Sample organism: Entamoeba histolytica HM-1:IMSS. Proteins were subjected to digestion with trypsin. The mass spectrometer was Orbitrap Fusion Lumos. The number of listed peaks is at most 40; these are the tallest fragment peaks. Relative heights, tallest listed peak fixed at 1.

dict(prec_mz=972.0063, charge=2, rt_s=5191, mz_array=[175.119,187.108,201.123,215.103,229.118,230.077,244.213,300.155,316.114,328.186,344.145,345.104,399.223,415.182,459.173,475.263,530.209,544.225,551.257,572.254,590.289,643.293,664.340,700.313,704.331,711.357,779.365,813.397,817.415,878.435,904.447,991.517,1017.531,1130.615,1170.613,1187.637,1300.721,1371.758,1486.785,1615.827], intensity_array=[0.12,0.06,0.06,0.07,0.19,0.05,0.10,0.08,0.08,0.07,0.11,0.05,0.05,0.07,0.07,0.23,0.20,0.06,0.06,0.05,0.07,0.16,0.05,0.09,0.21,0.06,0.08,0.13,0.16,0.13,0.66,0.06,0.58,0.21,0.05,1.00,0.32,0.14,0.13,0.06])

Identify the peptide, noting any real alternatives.
  IDVEDALGLLSINDSNVR (firm, 99%)

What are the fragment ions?
y1 175.119, internal DV-CO 187.108, a2 201.123, internal DV 215.103, b2 229.118, internal ND 230.077, internal DAL 300.155, internal EDA 316.114, b3 328.186, internal DVE 344.145, internal VEDA 415.182, internal DVED 459.173, y4 475.263, b5 572.254, y5 590.289, b6 643.293, y6 704.331, b8 813.397, y7 817.415, y8 904.447, y9 1017.531, y10 1130.615, y11-NH3 1170.613, y11 1187.637, y12 1300.721, y13 1371.758, y14 1486.785, y15 1615.827

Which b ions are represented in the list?
b2, b3, b5, b6 and b8.